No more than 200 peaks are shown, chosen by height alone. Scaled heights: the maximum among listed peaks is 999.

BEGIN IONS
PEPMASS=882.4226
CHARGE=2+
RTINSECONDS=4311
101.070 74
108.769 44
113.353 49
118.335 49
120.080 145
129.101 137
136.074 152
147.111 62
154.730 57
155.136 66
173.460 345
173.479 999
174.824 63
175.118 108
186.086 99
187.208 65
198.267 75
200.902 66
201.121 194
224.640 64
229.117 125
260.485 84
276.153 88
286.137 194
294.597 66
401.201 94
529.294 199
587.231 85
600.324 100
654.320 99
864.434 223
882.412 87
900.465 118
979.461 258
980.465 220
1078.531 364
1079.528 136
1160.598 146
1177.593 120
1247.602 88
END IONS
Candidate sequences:
- DLGADDVVDYTAGPVEK (0.99)
Monoisotopic mass: 1762.8261 Da
Error: +2.6 ppm
Share of listed intensity explained: 47%
Backbone bonds with an ion: 10 of 16
Precursor neutral mass: 1762.831 Da
Residues the ladder does not order: D1-L2, A4-D6, Y10-T11, G13-V15
Matched peaks: 147.111 -> y1, 276.153 -> y2, 529.294 -> y5, 600.324 -> y6, 864.434 -> y8, 979.461 -> y9, 1078.531 -> y10, 1177.593 -> y11, 229.117 -> b2, 286.137 -> b3, 587.231 -> b6, 129.101 -> y1-H2O, 201.121 -> a2, 882.412 -> prec^2, 136.074 -> Y immonium, 980.465 -> y9+i, 1079.528 -> y10+i

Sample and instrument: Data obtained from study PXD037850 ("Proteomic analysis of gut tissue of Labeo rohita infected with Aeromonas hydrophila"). Sampled organism(s): Labeo rohita. Digestion enzyme: trypsin. The measurements used Orbitrap Fusion as the mass spectrometer and HCD for fragmentation.